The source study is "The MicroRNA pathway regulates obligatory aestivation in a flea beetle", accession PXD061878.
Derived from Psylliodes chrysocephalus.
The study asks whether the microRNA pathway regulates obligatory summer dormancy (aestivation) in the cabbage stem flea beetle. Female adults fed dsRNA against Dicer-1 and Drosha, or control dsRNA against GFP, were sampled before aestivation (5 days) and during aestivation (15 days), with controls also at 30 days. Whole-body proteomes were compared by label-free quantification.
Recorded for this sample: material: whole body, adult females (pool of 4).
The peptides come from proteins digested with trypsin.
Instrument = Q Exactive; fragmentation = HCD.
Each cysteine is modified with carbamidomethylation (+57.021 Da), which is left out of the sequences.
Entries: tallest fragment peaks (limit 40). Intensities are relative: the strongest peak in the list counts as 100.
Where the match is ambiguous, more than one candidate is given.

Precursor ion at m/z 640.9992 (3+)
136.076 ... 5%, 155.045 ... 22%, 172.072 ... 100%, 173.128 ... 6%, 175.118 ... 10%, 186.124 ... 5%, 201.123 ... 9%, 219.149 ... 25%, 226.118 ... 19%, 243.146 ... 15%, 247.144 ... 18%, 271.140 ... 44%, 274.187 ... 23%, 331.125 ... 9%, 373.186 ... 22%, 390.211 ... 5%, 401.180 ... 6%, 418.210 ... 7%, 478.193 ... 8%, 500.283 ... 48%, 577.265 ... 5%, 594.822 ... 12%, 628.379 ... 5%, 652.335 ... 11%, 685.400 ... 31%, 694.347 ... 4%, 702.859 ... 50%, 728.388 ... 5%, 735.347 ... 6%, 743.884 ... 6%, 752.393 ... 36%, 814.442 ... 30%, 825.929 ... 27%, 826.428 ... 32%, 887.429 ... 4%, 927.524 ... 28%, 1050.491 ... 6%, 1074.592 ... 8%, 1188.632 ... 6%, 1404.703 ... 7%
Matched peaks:
- y1 +R, 175.118
- y2 +V, 274.187
- y4 +PE, 500.283
- y5 +K, 628.379
- y6 +G, 685.400
- y7 +E, 814.442
- y8 +L, 927.524
- y9 +F, 1074.592
- y10 +N, 1188.632
- y10++, 594.822
- y11++ +D, 652.335
- y12 +T, 1404.703
- y12++, 702.859
- y13++ +V, 752.393
- y14++ +F, 825.929
- b2 +GN, 172.072
- b3 +V, 271.140
- b4 +F, 418.210
- y12-NH3++, 694.347
- y13-NH3++, 743.884
- b2-NH3, 155.045
- b4-NH3, 401.180
- a3, 243.146
- a4, 390.211
- internal VT-CO, 173.128
- internal GK, 186.124
- internal VT, 201.123
- internal VF-CO, 219.149
- internal VF, 247.144
- internal TDN, 331.125
- internal TDNF, 478.193
- y14++ M+1, 826.428
Ranked matches:
  GNVFVTDNFLEGKPEVR: 99%
Molecular formula: C86H133N23O27; Calculated monoisotopic mass: 1919.9741 Da; Intensity explained: 90%; Cleavages seen: 14 of 16; Precursor neutral mass: 1919.976 Da; Stretches of unproven order: G1-N2, P14-E15